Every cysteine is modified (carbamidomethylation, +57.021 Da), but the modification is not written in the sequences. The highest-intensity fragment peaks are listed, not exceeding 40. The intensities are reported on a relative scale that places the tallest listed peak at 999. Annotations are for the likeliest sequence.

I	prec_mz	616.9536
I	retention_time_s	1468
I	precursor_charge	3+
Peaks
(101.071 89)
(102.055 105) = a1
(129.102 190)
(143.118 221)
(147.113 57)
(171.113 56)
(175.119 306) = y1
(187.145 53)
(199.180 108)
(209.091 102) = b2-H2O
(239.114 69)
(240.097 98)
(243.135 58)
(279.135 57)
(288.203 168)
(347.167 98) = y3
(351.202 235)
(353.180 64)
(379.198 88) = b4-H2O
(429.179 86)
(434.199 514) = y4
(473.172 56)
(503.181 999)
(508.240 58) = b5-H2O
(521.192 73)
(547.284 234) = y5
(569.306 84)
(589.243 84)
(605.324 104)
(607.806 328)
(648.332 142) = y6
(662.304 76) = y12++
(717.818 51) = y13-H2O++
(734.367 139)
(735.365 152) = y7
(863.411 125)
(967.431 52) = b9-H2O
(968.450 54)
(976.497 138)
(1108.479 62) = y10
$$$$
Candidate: EPGLESKEDESTISGDR
Reliability: 99%
Chemical formula: C74H121N21O34 | Error: +0.3 ppm | Share of listed intensity explained: 35% | Measured neutral mass: 1847.839 Da | Residues whose order the peaks leave open: E1-E5, S6-K7, E8-E10, G15-D16

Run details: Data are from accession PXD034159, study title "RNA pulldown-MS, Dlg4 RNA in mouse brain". The sample was prepared from Mus musculus. The peptides come from proteins digested with trypsin. Measured on Q Exactive HF.